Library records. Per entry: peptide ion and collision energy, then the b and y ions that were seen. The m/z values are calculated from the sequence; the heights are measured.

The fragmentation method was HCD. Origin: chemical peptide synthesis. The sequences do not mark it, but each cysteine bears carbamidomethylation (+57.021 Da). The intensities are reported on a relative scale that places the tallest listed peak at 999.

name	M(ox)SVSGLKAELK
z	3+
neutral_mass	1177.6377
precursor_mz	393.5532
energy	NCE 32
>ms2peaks
1. 147.113   849 "y1"
2. 230.642   20 "y4^2+"
3. 235.075   90 "b2"
4. 260.197   889 "y2"
5. 294.689   80 "y5^2+"
6. 334.143   60 "b3"
7. 351.231   80 "y6^2+"
8. 379.742   340 "y7^2+"
9. 389.239   110 "y3"
10. 423.258   999 "y8^2+"
11. 460.277   679 "y4"
12. 472.792   110 "y9^2+"
13. 516.308   80 "y10^2+"
14. 588.372   400 "y5"
15. 701.456   70 "y6"
16. 758.477   180 "y7"
17. 845.509   350 "y8"

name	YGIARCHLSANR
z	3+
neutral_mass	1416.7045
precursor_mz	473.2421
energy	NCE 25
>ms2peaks
1. 221.092   111 "b2"
2. 360.199   55 "y3"
3. 429.706   389 "b7^2+"
4. 447.231   611 "y4"
5. 486.248   222 "b8^2+"
6. 542.775   389 "y9^2+"
7. 560.315   278 "y5"
8. 561.314   55 "b5"
9. 599.317   333 "y10^2+"
10. 627.828   999 "y11^2+"
11. 858.404   111 "b7"

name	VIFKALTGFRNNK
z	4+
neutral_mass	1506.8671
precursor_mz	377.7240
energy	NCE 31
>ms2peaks
1. 131.081   30 "y2^2+"
2. 147.113   280 "y1"
3. 213.160   120 "b2"
4. 261.156   100 "y2"
5. 368.198   140 "y6^2+"
6. 375.199   40 "y3"
7. 383.556   150 "y10^3+"
8. 418.722   410 "y7^2+"
9. 432.579   240 "y11^3+"
10. 470.273   100 "y12^3+"
11. 475.264   320 "y8^2+"
12. 510.783   999 "y9^2+"
13. 531.300   60 "y4"
14. 574.830   809 "y10^2+"
15. 648.365   250 "y11^2+"
16. 678.368   90 "y5"
17. 735.390   350 "y6"
18. 836.437   579 "y7"
19. 949.521   180 "y8"
20. 1020.559   270 "y9"

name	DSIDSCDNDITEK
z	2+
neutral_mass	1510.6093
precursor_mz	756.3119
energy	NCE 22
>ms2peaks
1. 147.113   110 "y1"
2. 203.066   190 "b2"
3. 276.155   110 "y2"
4. 316.150   220 "b3"
5. 377.203   490 "y3"
6. 431.177   320 "b4"
7. 490.287   70 "y4"
8. 497.711   20 "y8^2+"
9. 518.209   140 "b5"
10. 541.227   60 "y9^2+"
11. 598.740   90 "y10^2+"
12. 605.314   70 "y5"
13. 655.282   500 "y11^2+"
14. 678.240   40 "b6"
15. 698.798   40 "y12^2+"
16. 719.357   100 "y6"
17. 793.267   40 "b7"
18. 834.384   230 "y7"
19. 907.310   20 "b8"
20. 994.415   340 "y8"
21. 1022.337   50 "b9"
22. 1081.447   559 "y9"
23. 1135.421   110 "b10"
24. 1196.474   999 "y10"
25. 1236.469   20 "b11"
26. 1309.558   40 "y11"
27. 1365.511   20 "b12"

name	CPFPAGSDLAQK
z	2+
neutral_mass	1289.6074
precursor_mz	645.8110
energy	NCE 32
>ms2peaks
1. 147.113   100 "y1"
2. 258.091   170 "b2"
3. 275.171   50 "y2"
4. 346.208   80 "y3"
5. 405.159   919 "b3"
6. 443.735   400 "y9^2+"
7. 459.293   110 "y4"
8. 502.212   20 "b4"
9. 517.269   90 "y10^2+"
10. 565.796   20 "y11^2+"
11. 573.249   10 "b5"
12. 661.352   20 "y6"
13. 718.373   190 "y7"
14. 789.410   220 "y8"
15. 832.329   70 "b8"
16. 886.463   999 "y9"
17. 945.413   40 "b9"
18. 1016.451   20 "b10"
19. 1033.531   180 "y10"
20. 1130.584   10 "y11"

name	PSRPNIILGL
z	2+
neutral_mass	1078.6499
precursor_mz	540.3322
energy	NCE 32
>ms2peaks
1. 132.102   190 "y1"
2. 189.123   360 "y2"
3. 276.648   40 "b5^2+"
4. 302.207   120 "y3"
5. 333.190   400 "b6^2+"
6. 341.193   70 "b3"
7. 389.732   190 "b7^2+"
8. 446.274   40 "b8^2+"
9. 474.785   10 "b9^2+"
10. 552.289   160 "b5"
11. 665.373   989 "b6"
12. 778.457   999 "b7"
13. 891.541   360 "b8"
14. 948.562   200 "b9"
15. 982.604   40 "y9"

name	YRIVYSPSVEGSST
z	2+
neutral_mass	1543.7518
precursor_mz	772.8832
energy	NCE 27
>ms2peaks
1. 120.066   110 "y1"
2. 207.098   480 "y2"
3. 294.130   70 "y3"
4. 320.172   110 "b2"
5. 351.151   80 "y4"
6. 433.256   90 "b3"
7. 440.240   30 "b7^2+"
8. 480.194   280 "y5"
9. 483.756   90 "b8^2+"
10. 532.324   370 "b4"
11. 533.290   80 "b9^2+"
12. 579.262   60 "y6"
13. 597.811   250 "b10^2+"
14. 626.322   240 "b11^2+"
15. 669.838   170 "b12^2+"
16. 695.388   719 "b5"
17. 763.347   380 "y8"
18. 782.420   919 "b6"
19. 850.379   200 "y9"
20. 879.472   20 "b7"
21. 966.504   430 "b8"
22. 1013.442   50 "y10"
23. 1065.573   999 "b9"
24. 1194.615   799 "b10"
25. 1251.637   400 "b11"
26. 1338.669   460 "b12"
27. 1425.701   20 "b13"

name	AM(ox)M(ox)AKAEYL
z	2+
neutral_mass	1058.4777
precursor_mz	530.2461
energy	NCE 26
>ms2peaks
1. 132.102   549 "y1"
2. 219.080   430 "b2"
3. 295.165   759 "y2"
4. 318.646   10 "b6^2+"
5. 366.115   170 "b3"
6. 383.167   210 "b7^2+"
7. 421.210   20 "y7^2+"
8. 424.208   20 "y3"
9. 437.152   150 "b4"
10. 464.699   619 "b8^2+"
11. 494.728   360 "y8^2+"
12. 565.247   70 "b5"
13. 623.340   130 "y5"
14. 636.284   120 "b6"
15. 694.377   200 "y6"
16. 765.327   999 "b7"
17. 841.412   689 "y7"
18. 928.390   509 "b8"

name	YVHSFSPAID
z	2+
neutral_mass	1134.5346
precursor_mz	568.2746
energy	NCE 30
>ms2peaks
1. 134.045   70 "y1"
2. 247.129   280 "y2"
3. 400.198   100 "b3"
4. 409.695   250 "b7^2+"
5. 415.219   60 "y4"
6. 445.214   130 "b8^2+"
7. 487.230   70 "b4"
8. 501.756   20 "b9^2+"
9. 502.251   20 "y5"
10. 634.298   110 "b5"
11. 721.330   320 "b6"
12. 818.383   30 "b7"
13. 889.420   999 "b8"
14. 1002.504   20 "b9"

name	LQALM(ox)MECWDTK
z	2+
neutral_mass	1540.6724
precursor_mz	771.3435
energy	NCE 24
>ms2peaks
1. 147.113   50 "y1"
2. 242.150   849 "b2"
3. 248.160   220 "y2"
4. 313.187   639 "b3"
5. 363.187   140 "y3"
6. 426.271   150 "b4"
7. 549.267   120 "y4"
8. 558.712   80 "y8^2+"
9. 573.307   110 "b5"
10. 615.254   60 "y9^2+"
11. 650.772   150 "y10^2+"
12. 704.347   60 "b6"
13. 709.297   200 "y5"
14. 714.801   210 "y11^2+"
15. 833.390   90 "b7"
16. 838.340   230 "y6"
17. 969.380   440 "y7"
18. 993.420   40 "b8"
19. 1116.416   589 "y8"
20. 1179.500   20 "b9"
21. 1229.500   320 "y9"
22. 1294.526   90 "b10"
23. 1300.537   999 "y10"

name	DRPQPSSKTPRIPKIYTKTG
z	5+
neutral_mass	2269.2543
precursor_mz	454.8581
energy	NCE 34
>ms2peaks
1. 177.087   376 "y2"
2. 249.127   94 "b4^2+"
3. 272.135   811 "b2"
4. 285.150   71 "y5^2+"
5. 297.653   59 "b5^2+"
6. 305.182   294 "y3"
7. 341.692   59 "y6^2+"
8. 369.188   411 "b3"
9. 406.230   306 "y4"
10. 417.558   24 "b11^3+"
11. 454.266   24 "y8^2+"
12. 458.942   24 "y12^3+"
13. 487.604   35 "b13^3+"
14. 497.247   999 "b4"
15. 499.257   71 "b9^2+"
16. 501.640   71 "y13^3+"
17. 530.302   129 "b14^3+"
18. 530.651   212 "y14^3+"
19. 559.661   259 "y15^3+"
20. 567.997   24 "b15^3+"
21. 569.293   388 "y5"
22. 592.012   200 "y16^3+"
23. 625.834   24 "b11^2+"
24. 637.385   223 "y11^2+"
25. 682.377   82 "y6"
26. 687.909   188 "y12^2+"
27. 751.956   59 "y13^2+"
28. 768.363   24 "b7"
29. 794.950   35 "b14^2+"
30. 795.472   71 "y14^2+"
31. 838.988   47 "y15^2+"
32. 907.525   24 "y8"

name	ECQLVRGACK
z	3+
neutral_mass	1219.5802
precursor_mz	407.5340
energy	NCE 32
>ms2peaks
1. 147.113   377 "y1"
2. 290.081   38 "b2"
3. 296.155   471 "y5^2+"
4. 307.143   226 "y2"
5. 345.689   829 "y6^2+"
6. 378.181   38 "y3"
7. 402.231   999 "y7^2+"
8. 435.202   207 "y4"
9. 466.261   339 "y8^2+"
10. 546.276   132 "y9^2+"
11. 591.303   132 "y5"
12. 690.372   207 "y6"
13. 786.393   132 "b6"
14. 803.456   151 "y7"